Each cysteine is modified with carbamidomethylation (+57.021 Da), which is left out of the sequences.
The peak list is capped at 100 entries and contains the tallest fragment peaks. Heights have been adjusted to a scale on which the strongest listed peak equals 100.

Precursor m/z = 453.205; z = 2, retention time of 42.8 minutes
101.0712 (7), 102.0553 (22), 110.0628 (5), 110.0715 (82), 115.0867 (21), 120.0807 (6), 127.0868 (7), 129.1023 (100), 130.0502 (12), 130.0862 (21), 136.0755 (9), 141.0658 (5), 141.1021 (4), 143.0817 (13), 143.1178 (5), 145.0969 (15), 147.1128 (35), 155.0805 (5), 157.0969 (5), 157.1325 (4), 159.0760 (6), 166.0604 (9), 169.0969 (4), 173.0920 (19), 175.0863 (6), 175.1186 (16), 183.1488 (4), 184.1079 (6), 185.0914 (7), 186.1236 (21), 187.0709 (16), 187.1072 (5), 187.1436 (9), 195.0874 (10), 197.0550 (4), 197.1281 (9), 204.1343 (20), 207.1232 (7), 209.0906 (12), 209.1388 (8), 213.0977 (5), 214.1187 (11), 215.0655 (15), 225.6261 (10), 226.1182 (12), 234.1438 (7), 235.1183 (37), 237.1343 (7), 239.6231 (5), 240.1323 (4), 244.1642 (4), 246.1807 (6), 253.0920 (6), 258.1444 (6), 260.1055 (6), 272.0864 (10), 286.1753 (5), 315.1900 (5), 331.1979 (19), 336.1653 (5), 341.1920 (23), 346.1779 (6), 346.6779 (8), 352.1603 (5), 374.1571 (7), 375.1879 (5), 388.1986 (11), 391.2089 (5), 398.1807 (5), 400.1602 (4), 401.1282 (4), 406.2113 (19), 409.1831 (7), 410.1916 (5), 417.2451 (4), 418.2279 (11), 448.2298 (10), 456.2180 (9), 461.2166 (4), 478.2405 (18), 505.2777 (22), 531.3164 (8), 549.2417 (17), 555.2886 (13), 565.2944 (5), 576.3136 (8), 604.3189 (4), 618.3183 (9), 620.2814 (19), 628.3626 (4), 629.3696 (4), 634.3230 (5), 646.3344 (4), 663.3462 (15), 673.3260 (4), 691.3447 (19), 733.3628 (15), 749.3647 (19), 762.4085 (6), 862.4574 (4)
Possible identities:
1) (fo)-GEGEVCVK	0.85
Molecular formula: C36H60N10O15S; Explained intensity: 28%; Bonds covered: 6 of 7; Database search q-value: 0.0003; Precursor neutral mass: 904.395 Da
Ions assigned: y1-H2O (129.1023); y1 (147.1128); y4 (505.2777); Imm-E (102.0553); y1-NH3 (130.0862); y3 (406.2113); y6 (691.3447); a2 (187.0709); b2 (215.0655); y3-H2O (388.1986); b3 (272.0864); y2 (246.1807); y6^2+ (346.1779); y5 (634.3230); b2-H2O (197.0550); b4 (401.1282); y6-H2O (673.3260)

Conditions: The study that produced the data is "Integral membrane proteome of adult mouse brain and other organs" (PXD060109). The biological source of the sample is Mus musculus. Conditions of this sample: genotype: wild type; material: heart; extract: integral membrane fraction (carbonate-extracted); time: adult. Proteins were subjected to digestion with trypsin.